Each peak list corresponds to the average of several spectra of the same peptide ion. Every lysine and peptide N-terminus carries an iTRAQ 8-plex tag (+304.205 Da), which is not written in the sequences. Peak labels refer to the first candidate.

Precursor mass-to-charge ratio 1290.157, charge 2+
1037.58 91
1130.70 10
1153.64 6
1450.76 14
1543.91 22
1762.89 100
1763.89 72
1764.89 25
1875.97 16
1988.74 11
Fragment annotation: 1037.58 -> y9 | 1762.89 -> y16 | 1875.97 -> y17 +L | 1130.70 -> b8 | 1763.89 -> y16 M+1
Call: SAIQLPESPAEDGNVGQMLYR
Assignment confidence: about even, 60%

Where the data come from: Organism(s): Arabidopsis thaliana. MS2 fragmentation method: CID. Low-resolution MS/MS; allow 0.5 m/z on fragment masses.